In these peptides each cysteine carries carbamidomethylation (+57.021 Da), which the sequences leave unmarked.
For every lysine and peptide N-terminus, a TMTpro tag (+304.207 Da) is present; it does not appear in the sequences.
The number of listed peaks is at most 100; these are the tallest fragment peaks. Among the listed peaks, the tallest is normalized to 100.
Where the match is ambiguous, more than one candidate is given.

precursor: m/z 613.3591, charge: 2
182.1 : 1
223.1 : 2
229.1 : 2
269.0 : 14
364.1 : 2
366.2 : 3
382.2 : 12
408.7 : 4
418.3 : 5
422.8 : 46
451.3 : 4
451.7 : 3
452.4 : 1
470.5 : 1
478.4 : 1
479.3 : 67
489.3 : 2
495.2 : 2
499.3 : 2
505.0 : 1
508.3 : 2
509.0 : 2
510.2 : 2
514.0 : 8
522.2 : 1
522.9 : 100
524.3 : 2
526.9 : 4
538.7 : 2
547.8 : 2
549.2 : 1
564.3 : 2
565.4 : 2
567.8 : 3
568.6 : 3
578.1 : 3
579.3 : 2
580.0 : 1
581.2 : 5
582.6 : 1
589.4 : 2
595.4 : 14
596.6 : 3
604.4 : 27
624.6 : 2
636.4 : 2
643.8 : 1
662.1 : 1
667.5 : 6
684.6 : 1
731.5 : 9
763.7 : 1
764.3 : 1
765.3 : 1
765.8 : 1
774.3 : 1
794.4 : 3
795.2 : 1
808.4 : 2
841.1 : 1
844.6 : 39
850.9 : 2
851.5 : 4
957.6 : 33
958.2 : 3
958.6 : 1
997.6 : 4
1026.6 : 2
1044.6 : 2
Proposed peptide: LAQNILSY (0.99)
Modified residues: only the fixed ones | Molecular formula: C50[13C]7H93N11[15N]2O16 | Monoisotopic mass: 1224.7039 Da | Source protein: BAG family molecular chaperone regulator 5 (Bag5, Q8CI32) | Order not shown by the fragments: Q3-N4, S7-Y8
Fragment assignments: 269.0 y2, 382.2 y3, 808.4 y7, 418.3 b1, 489.3 b2, 731.5 b4, 844.6 b5, 957.6 b6, 604.4 p-H2O(2+)

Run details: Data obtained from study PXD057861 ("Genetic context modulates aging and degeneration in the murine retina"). Organism: Mus musculus. Sample conditions: material: retina; mixed conditions: nine mouse strains at 4, 12 and 18 months, both sexes, plus pooled carrier channel. The peptides result from digestion with trypsin. Peptides were fragmented with CID and the spectra were recorded on Orbitrap Eclipse. Fragment tolerance: 0.5 m/z.